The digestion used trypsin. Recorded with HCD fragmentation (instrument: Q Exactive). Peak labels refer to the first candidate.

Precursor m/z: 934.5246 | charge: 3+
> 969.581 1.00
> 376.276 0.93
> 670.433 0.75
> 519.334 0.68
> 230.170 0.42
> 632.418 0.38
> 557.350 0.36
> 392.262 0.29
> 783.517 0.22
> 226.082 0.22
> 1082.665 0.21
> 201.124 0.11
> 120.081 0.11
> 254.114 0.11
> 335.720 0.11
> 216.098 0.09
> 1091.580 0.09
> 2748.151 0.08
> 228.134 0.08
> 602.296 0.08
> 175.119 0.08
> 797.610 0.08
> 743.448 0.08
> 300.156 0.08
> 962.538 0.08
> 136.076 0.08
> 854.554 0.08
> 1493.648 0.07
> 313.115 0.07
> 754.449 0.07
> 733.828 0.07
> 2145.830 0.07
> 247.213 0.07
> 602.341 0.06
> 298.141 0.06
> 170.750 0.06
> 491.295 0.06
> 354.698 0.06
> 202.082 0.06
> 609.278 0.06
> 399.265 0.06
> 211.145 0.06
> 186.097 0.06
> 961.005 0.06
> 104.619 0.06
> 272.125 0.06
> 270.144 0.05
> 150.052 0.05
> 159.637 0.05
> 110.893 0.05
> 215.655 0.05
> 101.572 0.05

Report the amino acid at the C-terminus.
K (lysine).

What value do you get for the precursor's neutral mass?
Taking the proton mass 1.00728 off the m/z and then multiplying by 3 gives 2800.552 Da.

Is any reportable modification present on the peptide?
Yes, it carries a TMT 6/10/11-plex tag on the N-terminus, methylation on E20 and a TMT 6/10/11-plex tag on K21.

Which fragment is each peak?
376.276 = y_1 +K(tmt), 519.334 = y_2 +E(me), 632.418 = y_3 +I, 962.538 = y_6 +DSQ, 1091.580 = y_7 +E, 557.350 = b_3 +(tmt)-VVE, 670.433 = b_4 +L, 783.517 = b_5 +L, 854.554 = b_6 +A, 969.581 = b_7 +D, 1082.665 = b_8 +I, 743.448 = y_4-NH3, 201.124 = internal SL, 202.082 = internal NS, 216.098 = internal SQ, 228.134 = internal VQ, 300.156 = internal LAD, 230.170 = whole tag

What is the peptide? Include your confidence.
(tmt)-VVELLADIVQNSSLEDSQIE(me)K(tmt)
P(correct): 0.90

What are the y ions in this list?
y1, y2, y3, y6 and y7.

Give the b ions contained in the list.
b3, b4, b5, b6, b7 and b8.

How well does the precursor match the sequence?
Using the theoretical m/z of 934.5231, one obtains an error of +1.6 ppm.